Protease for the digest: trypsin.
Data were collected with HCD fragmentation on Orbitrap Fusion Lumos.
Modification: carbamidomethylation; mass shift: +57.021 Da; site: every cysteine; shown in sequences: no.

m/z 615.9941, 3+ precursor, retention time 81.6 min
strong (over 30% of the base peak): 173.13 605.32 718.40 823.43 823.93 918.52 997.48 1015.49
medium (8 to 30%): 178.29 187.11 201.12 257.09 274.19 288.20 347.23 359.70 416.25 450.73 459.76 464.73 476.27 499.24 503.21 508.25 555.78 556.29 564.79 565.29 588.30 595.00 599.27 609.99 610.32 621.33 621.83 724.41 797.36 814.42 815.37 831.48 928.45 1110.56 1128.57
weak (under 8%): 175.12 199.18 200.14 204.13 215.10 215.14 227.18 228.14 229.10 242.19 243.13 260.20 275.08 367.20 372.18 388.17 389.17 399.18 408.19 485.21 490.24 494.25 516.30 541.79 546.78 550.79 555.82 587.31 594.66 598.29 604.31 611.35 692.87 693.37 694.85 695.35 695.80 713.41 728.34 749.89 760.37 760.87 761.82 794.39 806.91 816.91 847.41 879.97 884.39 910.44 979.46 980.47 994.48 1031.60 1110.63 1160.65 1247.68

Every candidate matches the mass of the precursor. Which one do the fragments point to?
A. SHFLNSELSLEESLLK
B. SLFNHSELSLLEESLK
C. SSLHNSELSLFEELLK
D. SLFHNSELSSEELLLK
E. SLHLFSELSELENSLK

Which one? B, SLFNHSELSLLEESLK. Per candidate, the matched b and y ions number 20 for A, 28 for B, 2 for C, 19 for D and 6 for E.

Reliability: very high
Peak annotations:
a_2 173.13
LL-CO internal 199.18
b_2 201.12
EL-CO internal 215.14
LL internal 227.18
y_2-H2O 242.19
EL internal 243.13
y_2 260.20
y_3 347.23
y_6²⁺ 359.70
LEE internal 372.18
b_7-H2O²⁺ 399.18
b_7²⁺ 408.19
y_7²⁺ 416.25
y_8²⁺ 459.76
b_8²⁺ 464.73
y_4 476.27
b_9-H2O²⁺ 499.24
b_9²⁺ 508.25
y_9²⁺ 516.30
b_10-H2O²⁺ 555.78
b_10-H2O²⁺ iso1 556.29
b_10²⁺ 564.79
b_10²⁺ iso1 565.29
y_5-H2O 587.31
y_5 605.32
prec-H2O³⁺ 609.99
prec-NH3³⁺ 610.32
b_11²⁺ 621.33
b_11²⁺ iso1 621.83
y_12²⁺ 692.87
y_12²⁺ iso1 693.37
y_6 718.40
y_13²⁺ 749.89
b_7-H2O 797.36
y_14-H2O²⁺ 814.42
b_7 815.37
y_14²⁺ 823.43
y_14²⁺ iso1 823.93
y_7 831.48
y_15²⁺ 879.97
b_8-H2O 910.44
y_8 918.52
b_8 928.45
b_9-H2O 997.48
b_9 1015.49
y_9 1031.60
b_10-H2O 1110.56
b_10 1128.57
y_10 1160.65
y_11 1247.68